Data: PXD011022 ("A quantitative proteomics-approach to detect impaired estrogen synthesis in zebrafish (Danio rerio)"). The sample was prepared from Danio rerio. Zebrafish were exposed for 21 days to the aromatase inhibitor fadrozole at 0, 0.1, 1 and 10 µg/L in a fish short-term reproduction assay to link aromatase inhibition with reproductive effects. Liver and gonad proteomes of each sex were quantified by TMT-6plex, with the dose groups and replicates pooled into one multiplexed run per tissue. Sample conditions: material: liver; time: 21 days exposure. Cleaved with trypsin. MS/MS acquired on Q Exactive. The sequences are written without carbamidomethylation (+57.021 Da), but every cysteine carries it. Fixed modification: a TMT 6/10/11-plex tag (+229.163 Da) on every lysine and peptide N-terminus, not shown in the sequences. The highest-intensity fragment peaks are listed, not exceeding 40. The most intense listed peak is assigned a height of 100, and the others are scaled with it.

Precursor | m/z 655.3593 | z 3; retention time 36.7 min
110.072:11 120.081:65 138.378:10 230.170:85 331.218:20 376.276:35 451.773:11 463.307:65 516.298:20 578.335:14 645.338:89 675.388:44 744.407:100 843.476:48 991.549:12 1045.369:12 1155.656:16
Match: TGQEVVFVAEPDSK
Chance of being right: 0.99
Theoretical neutral mass: 1963.0668 Da; Precursor mass error: -5.5 ppm; Matched intensity: 89%; Protein: Dolichyl-diphosphooligosaccharide--protein glycosyltransferase subunit 2 isoform X1 (rpn2, A0AC58GPH3); Taxon: Danio rerio
Fragment annotation: 376.276 y1 | 463.307 y2 | 578.335 y3 | 675.388 y4 | 331.218 b1 | 516.298 b3 | 645.338 b4 | 744.407 b5 | 843.476 b6 | 120.081 imm. F | 230.170 cleaved tag